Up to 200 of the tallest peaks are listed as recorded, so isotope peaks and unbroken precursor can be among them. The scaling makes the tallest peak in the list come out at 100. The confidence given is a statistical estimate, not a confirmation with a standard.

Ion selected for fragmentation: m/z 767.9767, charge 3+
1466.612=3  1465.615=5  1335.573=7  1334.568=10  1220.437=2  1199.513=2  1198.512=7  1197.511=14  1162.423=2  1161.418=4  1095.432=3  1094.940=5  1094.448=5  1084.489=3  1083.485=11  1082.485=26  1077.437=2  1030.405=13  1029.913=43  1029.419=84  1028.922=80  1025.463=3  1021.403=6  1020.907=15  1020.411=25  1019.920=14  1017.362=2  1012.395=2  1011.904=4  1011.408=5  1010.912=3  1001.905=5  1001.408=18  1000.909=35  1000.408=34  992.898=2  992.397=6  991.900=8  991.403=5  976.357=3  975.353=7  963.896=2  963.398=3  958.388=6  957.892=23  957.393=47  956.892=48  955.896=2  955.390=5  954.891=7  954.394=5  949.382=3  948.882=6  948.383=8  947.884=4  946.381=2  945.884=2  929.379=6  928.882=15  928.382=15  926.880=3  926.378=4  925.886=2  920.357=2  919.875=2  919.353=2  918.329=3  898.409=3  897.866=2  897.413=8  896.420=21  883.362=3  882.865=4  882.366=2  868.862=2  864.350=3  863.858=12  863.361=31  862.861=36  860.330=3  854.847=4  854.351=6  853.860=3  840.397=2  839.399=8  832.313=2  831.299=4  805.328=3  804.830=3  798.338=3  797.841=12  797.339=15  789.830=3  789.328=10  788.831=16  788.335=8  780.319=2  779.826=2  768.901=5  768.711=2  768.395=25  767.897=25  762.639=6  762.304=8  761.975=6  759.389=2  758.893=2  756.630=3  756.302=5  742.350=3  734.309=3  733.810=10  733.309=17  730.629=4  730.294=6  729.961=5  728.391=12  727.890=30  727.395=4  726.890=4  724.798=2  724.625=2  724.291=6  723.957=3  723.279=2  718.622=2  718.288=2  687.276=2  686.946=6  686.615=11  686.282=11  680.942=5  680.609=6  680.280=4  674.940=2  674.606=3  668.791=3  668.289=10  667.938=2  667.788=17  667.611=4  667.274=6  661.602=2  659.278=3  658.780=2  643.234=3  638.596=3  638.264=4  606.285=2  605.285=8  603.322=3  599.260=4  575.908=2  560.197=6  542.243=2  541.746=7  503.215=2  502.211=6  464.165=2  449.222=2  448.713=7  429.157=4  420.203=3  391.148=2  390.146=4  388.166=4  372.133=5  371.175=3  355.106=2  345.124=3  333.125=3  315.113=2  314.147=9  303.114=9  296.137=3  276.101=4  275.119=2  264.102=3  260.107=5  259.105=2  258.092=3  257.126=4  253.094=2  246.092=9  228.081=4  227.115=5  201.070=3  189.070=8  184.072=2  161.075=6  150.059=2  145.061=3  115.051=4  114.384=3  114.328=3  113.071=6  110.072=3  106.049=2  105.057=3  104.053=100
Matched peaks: y1+ at 150.059, y2+ at 264.102, y5+ at 605.285, y6+ at 742.350, y7+ at 839.399, y7++ at 420.203, y8+ at 896.420, y8++ at 448.713, y9+ at 1025.463, y10+ at 1082.485, y10++ at 541.746, y11+ at 1197.511, y11++ at 599.260, y12+ at 1334.568, y12++ at 667.788, y13+ at 1465.615, y13++ at 733.309, y14++ at 797.339, y15++ at 862.861, y16++ at 928.382, y17++ at 956.892, y18++ at 1000.408, y19++ at 1028.922, y19+++ at 686.282, y20++ at 1094.448, y20+++ at 729.961, b2+ at 115.051, b3+ at 246.092, b4+ at 303.114, b5+ at 390.146, b12+ at 1220.437, b20++ at 1019.920, y12-H2O++ at 658.780, y12-NH3++ at 659.278, y14-H2O++ at 788.335, y14-NH3++ at 788.831, y15-H2O++ at 853.860, y15-NH3++ at 854.351, y16-NH3++ at 919.875, y17-H2O++ at 947.884, y17-NH3++ at 948.383, y18-H2O++ at 991.403, y18-NH3++ at 991.900, y19-NH3++ at 1020.411, b3-H2O+ at 228.081, b5-H2O+ at 372.133, b6-H2O+ at 429.157, b7-H2O+ at 560.197, b20-H2O++ at 1010.912, b20-NH3++ at 1011.408, a4+ at 275.119, precursor-H2O+++ at 761.975, GS internal at 145.061, GM-CO internal at 161.075, GM internal at 189.070, HD internal at 253.094, MGS-H2O internal at 258.092, MQ internal at 260.107, MGS internal at 276.101, GMGS internal at 333.125, MMQ internal at 391.148, imm(M) at 104.053, imm(H) at 110.072, imm(M) isotope at 105.057, y10++ isotope at 542.243, y5+ isotope at 606.285, y12++ isotope at 668.289, y12++ 2nd isotope at 668.791, y19+++ isotope at 686.615, y19+++ 2nd isotope at 686.946, y19+++ 3rd isotope at 687.276, y20+++ isotope at 730.294, y20+++ 2nd isotope at 730.629, y13++ isotope at 733.810, y13++ 2nd isotope at 734.309, precursor-H2O+++ isotope at 762.304, precursor-H2O+++ 2nd isotope at 762.639, y14-NH3++ isotope at 789.328, y14-NH3++ 2nd isotope at 789.830, y14++ isotope at 797.841, y14++ 2nd isotope at 798.338, y7+ isotope at 840.397, y15-NH3++ isotope at 854.847, y15++ isotope at 863.361, y15++ 2nd isotope at 863.858, y16++ isotope at 928.882, y16++ 2nd isotope at 929.379, y17-NH3++ isotope at 948.882, y17-NH3++ 2nd isotope at 949.382, y17++ isotope at 957.393, y17++ 2nd isotope at 957.892, y17++ 3rd isotope at 958.388, y18-NH3++ isotope at 992.397, y18-NH3++ 2nd isotope at 992.898, y18++ isotope at 1000.909, y18++ 2nd isotope at 1001.408, y18++ 3rd isotope at 1001.905, b20-NH3++ isotope at 1011.904, y19-NH3++ isotope at 1020.907, y19-NH3++ 2nd isotope at 1021.403, y19++ isotope at 1029.419, y19++ 2nd isotope at 1029.913, y10+ isotope at 1083.485, y10+ 2nd isotope at 1084.489, y11+ isotope at 1198.512, y11+ 2nd isotope at 1199.513, y12+ isotope at 1335.573, y13+ isotope at 1466.612
Best candidate: GGMGSGMMQMHDGEGPHRGQNM (very high)
Theoretical neutral mass: 2300.8966 Da
Intensity explained: 76%
Cleavages seen: 18 of 21
From protein: Zinc resistance-associated protein homolog (DVU_3384, Q725P0)
Protein's organism: Nitratidesulfovibrio vulgaris
Precursor neutral mass: 2300.908 Da
Order taken from the database: R18-Q20

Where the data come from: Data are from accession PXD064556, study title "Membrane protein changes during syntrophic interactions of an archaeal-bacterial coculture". Species listed for the study: Nitratidesulfovibrio vulgaris str. Hildenborough and Methanococcus maripaludis S2. Experimental condition: material: whole cells; medium: CCMA medium, anaerobic, 37 °C; time: stationary phase. Protein digestion was performed with trypsin. The peptide ions were fragmented by HCD; the mass spectrometer was Orbitrap Exploris 480.